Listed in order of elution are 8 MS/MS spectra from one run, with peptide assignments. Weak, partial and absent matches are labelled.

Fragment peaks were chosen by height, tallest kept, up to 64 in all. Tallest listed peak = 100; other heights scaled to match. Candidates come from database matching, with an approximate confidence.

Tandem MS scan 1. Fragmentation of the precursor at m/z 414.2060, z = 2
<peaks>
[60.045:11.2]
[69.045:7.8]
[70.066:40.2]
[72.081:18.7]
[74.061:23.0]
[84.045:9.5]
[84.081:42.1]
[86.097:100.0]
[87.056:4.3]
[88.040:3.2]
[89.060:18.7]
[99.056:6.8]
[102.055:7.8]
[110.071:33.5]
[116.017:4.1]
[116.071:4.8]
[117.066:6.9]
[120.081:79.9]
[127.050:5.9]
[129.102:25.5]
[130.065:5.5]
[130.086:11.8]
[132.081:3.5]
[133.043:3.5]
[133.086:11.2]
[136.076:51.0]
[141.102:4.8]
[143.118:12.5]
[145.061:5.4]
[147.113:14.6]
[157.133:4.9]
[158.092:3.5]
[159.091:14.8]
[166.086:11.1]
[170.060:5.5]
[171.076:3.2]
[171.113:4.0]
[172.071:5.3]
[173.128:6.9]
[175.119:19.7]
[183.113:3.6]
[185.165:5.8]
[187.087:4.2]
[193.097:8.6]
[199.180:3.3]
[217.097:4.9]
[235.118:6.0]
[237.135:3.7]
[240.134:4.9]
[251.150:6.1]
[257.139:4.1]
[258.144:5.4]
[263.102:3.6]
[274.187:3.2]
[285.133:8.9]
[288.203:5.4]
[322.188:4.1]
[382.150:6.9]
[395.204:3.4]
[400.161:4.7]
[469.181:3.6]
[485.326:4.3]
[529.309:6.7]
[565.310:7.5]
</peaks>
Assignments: none made
Sequences that fit: unidentified

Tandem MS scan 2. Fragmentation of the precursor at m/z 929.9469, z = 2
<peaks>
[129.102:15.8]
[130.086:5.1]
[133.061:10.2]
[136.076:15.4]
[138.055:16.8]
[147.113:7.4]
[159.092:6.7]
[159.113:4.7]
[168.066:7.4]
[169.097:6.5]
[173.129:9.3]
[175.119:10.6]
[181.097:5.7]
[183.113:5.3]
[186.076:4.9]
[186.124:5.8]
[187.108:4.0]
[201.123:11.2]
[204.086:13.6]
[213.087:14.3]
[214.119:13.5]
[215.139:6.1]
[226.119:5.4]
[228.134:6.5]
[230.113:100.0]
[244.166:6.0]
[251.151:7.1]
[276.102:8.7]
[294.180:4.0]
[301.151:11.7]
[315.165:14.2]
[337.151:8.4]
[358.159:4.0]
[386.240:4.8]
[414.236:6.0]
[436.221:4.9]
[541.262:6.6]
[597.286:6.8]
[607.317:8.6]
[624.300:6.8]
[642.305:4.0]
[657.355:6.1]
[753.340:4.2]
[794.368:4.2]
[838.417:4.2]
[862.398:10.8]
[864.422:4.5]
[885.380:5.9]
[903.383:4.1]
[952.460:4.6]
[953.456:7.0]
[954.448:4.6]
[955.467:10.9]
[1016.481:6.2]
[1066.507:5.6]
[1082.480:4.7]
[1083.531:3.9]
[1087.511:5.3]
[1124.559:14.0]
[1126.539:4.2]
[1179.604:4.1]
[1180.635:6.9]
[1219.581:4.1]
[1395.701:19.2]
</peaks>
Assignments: 133.061 is y1; 173.129 is a2; 183.113 is b2-H2O; 201.123 is b2; 213.087 is y2-NH3; 230.113 is y2; 301.151 is y3; 315.165 is b3; 386.240 is a4; 414.236 is b4; 541.262 is int(PDGTGL); 794.368 is b8-H2O; 1066.507 is b11-NH3; 1083.531 is b11; 1087.511 is y11-NH3
Sequences that fit:
* SLNVEPDGTGLTC[+57.0215]TLAPN (0.90)

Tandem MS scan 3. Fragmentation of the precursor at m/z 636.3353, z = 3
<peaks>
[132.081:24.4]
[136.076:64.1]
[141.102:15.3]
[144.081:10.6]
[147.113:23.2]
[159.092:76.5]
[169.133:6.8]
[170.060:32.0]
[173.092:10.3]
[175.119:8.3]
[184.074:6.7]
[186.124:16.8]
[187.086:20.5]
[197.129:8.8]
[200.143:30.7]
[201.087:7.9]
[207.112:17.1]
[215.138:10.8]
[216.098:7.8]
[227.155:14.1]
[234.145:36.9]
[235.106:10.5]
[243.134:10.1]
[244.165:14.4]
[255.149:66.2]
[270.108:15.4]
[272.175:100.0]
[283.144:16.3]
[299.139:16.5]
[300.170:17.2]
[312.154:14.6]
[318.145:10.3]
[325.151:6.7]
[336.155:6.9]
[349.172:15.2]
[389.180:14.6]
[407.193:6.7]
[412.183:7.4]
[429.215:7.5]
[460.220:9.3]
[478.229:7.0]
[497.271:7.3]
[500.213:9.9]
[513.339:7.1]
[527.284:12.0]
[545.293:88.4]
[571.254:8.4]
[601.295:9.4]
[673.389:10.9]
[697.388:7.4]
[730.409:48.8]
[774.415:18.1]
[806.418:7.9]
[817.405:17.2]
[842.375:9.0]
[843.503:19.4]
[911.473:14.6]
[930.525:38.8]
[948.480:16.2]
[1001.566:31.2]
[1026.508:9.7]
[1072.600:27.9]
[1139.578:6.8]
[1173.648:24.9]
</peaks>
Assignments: 147.113 is y1; 159.092 is imm W; 169.133 is int(PV-CO); 173.092 is int(TA); 186.124 is int(GK); 197.129 is int(PV); 201.087 is int(EA); 207.112 is int(SF-CO); 215.138 is int(LE-CO); 234.145 is y2; 235.106 is int(SF); 243.134 is int(LE); 272.175 is a2; 300.170 is b2; 312.154 is int(PVD); 318.145 is int(SFT-H2O); 336.155 is int(SFT); 349.172 is y3; 407.193 is int(ASFT); 429.215 is b3; 527.284 is y5-H2O; 545.293 is y5; 673.389 is y6; 730.409 is y7; 930.525 is y9; 1001.566 is y10; 1072.600 is y11; 1173.648 is y12
Sequences that fit:
* WLEASFTAASLGKPVDSK (0.99)

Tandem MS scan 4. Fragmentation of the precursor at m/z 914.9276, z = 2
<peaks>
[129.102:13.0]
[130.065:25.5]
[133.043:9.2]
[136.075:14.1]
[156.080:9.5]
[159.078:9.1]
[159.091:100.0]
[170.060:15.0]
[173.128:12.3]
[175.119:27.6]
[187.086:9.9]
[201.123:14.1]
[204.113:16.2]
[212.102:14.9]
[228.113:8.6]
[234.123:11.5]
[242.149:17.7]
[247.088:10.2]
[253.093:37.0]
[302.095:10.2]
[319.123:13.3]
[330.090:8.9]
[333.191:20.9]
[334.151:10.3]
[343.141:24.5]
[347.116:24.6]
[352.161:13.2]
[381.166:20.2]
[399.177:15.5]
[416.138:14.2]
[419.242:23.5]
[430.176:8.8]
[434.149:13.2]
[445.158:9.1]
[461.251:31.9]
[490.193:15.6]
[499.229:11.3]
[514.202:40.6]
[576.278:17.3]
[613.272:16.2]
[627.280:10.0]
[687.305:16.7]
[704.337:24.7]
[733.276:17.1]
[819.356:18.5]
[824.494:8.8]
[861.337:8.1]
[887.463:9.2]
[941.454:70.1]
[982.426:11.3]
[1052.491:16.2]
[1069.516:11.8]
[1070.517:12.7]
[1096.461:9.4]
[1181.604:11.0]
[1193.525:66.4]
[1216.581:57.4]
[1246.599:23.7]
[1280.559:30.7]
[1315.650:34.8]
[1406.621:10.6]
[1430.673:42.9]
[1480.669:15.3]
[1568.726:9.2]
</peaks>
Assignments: 136.075 is imm Y; 175.119 is y1; 234.123 is a2; 352.161 is int(HDV); 381.166 is b3-H2O; 399.177 is b3; 419.242 is y3; 499.229 is int(FHDV); 514.202 is b4; 613.272 is b5; 819.356 is b13-NH3^2; 941.454 is y7; 1052.491 is y8-NH3; 1069.516 is y8; 1070.517 is y8 M+1; 1216.581 is y9; 1315.650 is y10; 1430.673 is y11
Sequences that fit:
* NFHDVFQPFYDMIR (0.99)

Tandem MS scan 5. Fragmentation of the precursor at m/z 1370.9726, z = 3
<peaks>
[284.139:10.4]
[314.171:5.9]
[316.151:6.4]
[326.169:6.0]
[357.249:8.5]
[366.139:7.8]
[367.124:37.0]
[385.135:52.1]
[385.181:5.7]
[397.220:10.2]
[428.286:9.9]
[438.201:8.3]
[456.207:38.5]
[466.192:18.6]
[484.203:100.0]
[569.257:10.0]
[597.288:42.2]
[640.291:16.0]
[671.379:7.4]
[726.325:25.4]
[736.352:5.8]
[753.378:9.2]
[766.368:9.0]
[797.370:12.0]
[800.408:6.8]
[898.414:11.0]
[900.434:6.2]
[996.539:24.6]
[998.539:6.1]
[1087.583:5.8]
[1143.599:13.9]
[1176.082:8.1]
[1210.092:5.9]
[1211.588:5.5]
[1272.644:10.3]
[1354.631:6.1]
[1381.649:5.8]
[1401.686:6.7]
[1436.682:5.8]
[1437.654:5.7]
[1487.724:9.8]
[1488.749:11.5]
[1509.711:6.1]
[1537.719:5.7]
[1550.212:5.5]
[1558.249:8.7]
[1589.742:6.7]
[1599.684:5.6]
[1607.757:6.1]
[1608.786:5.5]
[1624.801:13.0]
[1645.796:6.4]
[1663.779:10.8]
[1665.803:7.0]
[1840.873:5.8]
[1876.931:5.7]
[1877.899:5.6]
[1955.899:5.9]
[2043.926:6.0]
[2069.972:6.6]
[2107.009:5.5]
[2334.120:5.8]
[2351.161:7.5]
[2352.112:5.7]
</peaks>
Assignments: 1211.588 is b11; 1665.803 is b29^2; 1877.899 is y16
Sequences that fit:
* YSNSDVIIYVGC[+57.0215]GERGNEMSEVLRDFPELTMEVDGK as its M+2 isotope (0.40)

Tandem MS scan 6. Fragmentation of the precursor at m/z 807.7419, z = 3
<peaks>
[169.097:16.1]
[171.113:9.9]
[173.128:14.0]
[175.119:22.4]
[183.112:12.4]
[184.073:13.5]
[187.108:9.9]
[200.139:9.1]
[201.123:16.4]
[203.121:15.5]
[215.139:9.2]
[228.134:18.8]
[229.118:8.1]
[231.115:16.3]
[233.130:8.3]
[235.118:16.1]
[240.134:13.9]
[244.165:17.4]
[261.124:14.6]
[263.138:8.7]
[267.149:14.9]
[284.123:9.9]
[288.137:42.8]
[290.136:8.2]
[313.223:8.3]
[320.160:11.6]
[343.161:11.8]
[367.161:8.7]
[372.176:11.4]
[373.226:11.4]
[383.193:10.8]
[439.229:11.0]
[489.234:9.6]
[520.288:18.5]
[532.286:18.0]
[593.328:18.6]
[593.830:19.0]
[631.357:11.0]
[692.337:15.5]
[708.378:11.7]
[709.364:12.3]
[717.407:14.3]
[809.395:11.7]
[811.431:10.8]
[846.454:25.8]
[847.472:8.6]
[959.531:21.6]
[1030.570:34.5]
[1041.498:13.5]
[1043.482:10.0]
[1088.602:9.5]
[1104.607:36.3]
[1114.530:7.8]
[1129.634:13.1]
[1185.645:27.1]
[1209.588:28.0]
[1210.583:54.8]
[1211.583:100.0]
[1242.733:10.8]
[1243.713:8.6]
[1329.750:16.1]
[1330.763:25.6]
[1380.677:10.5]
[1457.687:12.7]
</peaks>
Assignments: 171.113 is b2; 175.119 is y1; 200.139 is a3; 228.134 is b3; 717.407 is y7; 846.454 is y8; 959.531 is y9; 1030.570 is y10; 1129.634 is y11; 1242.733 is y12; 1329.750 is y13; 1330.763 is y13 M+1
Sequences that fit:
* IGGLDDGDDPHSLVALEAMVGLAR (0.90)

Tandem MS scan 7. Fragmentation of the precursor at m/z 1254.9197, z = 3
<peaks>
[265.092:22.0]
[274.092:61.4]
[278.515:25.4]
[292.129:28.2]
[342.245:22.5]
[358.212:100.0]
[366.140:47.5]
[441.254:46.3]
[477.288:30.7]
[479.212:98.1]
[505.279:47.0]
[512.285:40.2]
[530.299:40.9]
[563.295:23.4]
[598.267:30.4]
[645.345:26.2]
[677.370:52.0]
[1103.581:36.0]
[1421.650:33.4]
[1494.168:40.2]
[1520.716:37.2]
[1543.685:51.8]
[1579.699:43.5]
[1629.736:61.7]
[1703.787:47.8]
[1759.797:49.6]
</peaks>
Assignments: 292.129 is int(YQ); 358.212 is b3; 477.288 is a4; 479.212 is y4; 505.279 is b4; 530.299 is int(PLFTA); 598.267 is y5-H2O; 677.370 is b6; 1494.168 is y24^2; 1543.685 is y25^2; 1629.736 is y27^2; 1759.797 is y29^2
Sequences that fit:
* FPLFTAVYQIC[+57.0215]YEGRPVEEMLSC[+57.0215]LQN[+0.9840]HPEYA (0.40)
* FPLFTAVYQIC[+57.0215]YEGRPVEEMLSC[+57.0215]LQ[+0.9840]NHPEYA (0.10)
* FPLFTAVYQ[+0.9840]IC[+57.0215]YEGRPVEEMLSC[+57.0215]LQNHPEYA (0.05)
The peaks do not settle the modification site.

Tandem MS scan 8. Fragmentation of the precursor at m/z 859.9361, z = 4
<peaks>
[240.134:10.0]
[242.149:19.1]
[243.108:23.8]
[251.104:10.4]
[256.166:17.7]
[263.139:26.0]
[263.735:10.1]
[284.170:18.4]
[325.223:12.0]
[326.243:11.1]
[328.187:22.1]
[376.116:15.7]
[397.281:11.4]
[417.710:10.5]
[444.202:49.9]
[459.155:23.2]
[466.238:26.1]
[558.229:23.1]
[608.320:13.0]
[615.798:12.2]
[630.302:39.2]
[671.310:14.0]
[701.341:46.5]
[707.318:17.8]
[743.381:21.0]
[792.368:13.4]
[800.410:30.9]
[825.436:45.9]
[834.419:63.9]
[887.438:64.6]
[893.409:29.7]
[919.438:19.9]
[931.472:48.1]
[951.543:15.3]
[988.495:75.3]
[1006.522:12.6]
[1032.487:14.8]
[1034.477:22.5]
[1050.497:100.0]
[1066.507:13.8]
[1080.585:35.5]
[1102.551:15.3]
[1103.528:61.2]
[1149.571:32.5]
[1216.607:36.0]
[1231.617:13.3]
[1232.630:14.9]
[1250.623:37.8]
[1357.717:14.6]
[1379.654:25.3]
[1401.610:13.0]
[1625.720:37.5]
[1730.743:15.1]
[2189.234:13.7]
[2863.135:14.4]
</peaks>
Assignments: 242.149 is int(QI); 243.108 is int(NQ); 251.104 is int(YS); 256.166 is b3; 263.139 is int(VY); 284.170 is y2; 325.223 is int(PVK); 326.243 is int(ILV); 328.187 is int(LVD); 376.116 is int(DME); 444.202 is y3; 630.302 is y5; 701.341 is y6; 743.381 is b13^2; 800.410 is y7; 887.438 is y8; 919.438 is y16^2; 951.543 is b9; 1032.487 is y9-H2O; 1050.497 is y9; 1080.585 is b10; 1149.571 is y10; 1232.630 is y11-H2O; 1250.623 is y11; 1357.717 is b12; 1379.654 is y12; 1625.720 is y14
Sequences that fit:
* AALPVKELEEYNQILVDMETVYSVASVC[+57.0215]HK as its M+1 isotope (0.99)

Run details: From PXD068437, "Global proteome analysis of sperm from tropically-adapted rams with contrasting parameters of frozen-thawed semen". The sample analysed here came from Ovis aries. Sample details: strain: hair sheep. For digestion, trypsin was used. Spectra from Q Exactive Plus.